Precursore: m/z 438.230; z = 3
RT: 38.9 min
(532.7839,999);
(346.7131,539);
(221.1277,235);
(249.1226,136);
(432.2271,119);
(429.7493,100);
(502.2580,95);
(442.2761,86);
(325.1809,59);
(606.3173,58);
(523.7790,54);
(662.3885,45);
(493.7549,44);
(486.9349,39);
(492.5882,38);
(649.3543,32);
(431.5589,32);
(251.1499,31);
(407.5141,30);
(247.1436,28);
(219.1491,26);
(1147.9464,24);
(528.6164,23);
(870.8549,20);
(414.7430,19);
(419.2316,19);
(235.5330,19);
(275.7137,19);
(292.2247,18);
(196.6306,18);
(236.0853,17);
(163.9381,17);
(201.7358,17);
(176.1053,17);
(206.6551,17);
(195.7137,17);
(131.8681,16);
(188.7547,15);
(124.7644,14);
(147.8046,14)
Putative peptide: TFGTKEPLYEK, 40%
Annotation: 221.1277 = a2, 249.1226 = b2, 325.1809 = y5^2, 432.2271 = precursor-18^3, 523.7790 = y9-18^2, 532.7839 = y9^2, 606.3173 = y10^2, 649.3543 = y5

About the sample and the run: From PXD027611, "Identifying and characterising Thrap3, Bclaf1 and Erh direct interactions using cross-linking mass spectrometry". Sample source (organism): Mus musculus. Sample details: strain: mouse embryonic stem cells; material: nuclear extract; treatment: DSSO cross-linking; extract: anti-ARID1A immunoprecipitation, high-pH reversed-phase fractionated. Digestion enzyme: trypsin. The spectra come from Orbitrap Fusion Lumos, and fragmentation was by CID.